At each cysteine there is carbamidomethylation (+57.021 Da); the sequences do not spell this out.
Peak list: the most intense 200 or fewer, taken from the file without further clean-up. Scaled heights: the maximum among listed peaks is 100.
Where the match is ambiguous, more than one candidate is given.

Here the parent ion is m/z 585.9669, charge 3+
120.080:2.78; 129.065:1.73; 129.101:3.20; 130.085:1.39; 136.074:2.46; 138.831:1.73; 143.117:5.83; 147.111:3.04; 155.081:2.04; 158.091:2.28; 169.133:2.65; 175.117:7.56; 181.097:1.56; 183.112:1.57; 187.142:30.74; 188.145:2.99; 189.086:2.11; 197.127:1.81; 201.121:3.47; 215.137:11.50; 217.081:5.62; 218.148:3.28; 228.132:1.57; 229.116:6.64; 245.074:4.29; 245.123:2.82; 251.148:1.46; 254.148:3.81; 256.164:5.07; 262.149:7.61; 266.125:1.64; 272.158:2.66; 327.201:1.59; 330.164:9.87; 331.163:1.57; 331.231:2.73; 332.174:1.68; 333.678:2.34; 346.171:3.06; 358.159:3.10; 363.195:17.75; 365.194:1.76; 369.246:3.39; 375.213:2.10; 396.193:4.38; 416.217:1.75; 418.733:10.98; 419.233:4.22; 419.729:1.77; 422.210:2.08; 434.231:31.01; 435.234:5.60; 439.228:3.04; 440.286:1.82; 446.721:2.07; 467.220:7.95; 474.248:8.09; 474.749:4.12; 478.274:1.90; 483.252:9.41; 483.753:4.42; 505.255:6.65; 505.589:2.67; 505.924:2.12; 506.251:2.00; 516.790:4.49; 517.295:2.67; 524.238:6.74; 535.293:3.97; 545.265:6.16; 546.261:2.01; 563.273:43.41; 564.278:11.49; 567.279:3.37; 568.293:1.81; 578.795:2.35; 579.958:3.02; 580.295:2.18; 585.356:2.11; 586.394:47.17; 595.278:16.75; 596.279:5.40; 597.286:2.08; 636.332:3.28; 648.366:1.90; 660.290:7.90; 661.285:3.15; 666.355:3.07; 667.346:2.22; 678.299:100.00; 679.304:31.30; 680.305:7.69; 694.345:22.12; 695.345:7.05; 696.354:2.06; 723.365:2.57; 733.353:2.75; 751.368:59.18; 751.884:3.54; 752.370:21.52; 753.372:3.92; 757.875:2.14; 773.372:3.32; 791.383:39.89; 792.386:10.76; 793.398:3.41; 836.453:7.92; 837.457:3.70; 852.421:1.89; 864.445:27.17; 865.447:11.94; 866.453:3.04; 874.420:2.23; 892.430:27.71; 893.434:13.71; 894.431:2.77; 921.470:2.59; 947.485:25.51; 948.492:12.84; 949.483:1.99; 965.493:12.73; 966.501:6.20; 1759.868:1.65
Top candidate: TDIHGAVGITLDEATSR, almost certain
Formula: C73H122N22O28 | Calculated monoisotopic mass: 1754.8799 Da | Explained intensity: 81% | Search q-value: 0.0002 | Precursor neutral mass: 1754.879 Da | Stretches of unproven order: T1-D2
Assignments: {"175.117": "y1", "262.149": "y2", "363.195": "y3", "434.231": "y4", "563.273": "y5", "678.299": "y6", "791.383": "y7", "396.193": "y7++", "892.430": "y8", "446.721": "y8++", "217.081": "b2", "330.164": "b3", "467.220": "b4", "524.238": "b5", "595.278": "b6", "694.345": "b7", "751.368": "b8", "864.445": "b9", "965.493": "b10", "483.252": "b10++", "158.091": "y1-NH3", "245.123": "y2-NH3", "346.171": "y3-NH3", "416.217": "y4-H2O", "545.265": "y5-H2O", "660.290": "y6-H2O", "773.372": "y7-H2O", "874.420": "y8-H2O", "636.332": "y13-H2O++", "733.353": "b8-H2O", "947.485": "b10-H2O", "474.248": "b10-H2O++", "189.086": "a2", "439.228": "a4", "567.279": "a6", "666.355": "a7", "836.453": "a9", "579.958": "p-H2O+++", "129.065": "internal GA", "187.142": "internal IT-CO", "197.127": "internal IT-H2O", "201.121": "internal DI-CO", "215.137": "internal IT", "228.132": "internal GAV", "229.116": "internal DI", "245.074": "internal DE", "251.148": "internal IH", "254.148": "internal GIT-H2O", "272.158": "internal GIT", "358.159": "internal LDE", "188.145": "internal IT-CO M+1", "435.234": "y4 M+1", "474.749": "b10-H2O++ M+1", "483.753": "b10++ M+1", "564.278": "y5 M+1", "580.295": "p-H2O+++ M+1", "596.279": "b6 M+1", "597.286": "b6 M+2", "679.304": "y6 M+1", "680.305": "y6 M+2", "695.345": "b7 M+1", "696.354": "b7 M+2", "752.370": "b8 M+1", "753.372": "b8 M+2", "792.386": "y7 M+1", "837.457": "a9 M+1", "865.447": "b9 M+1", "866.453": "b9 M+2", "893.434": "y8 M+1", "894.431": "y8 M+2", "948.492": "b10-H2O M+1", "966.501": "b10 M+1"}

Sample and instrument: Peptides were generated by digestion with trypsin. Acquisition: HCD on Orbitrap Exploris 480.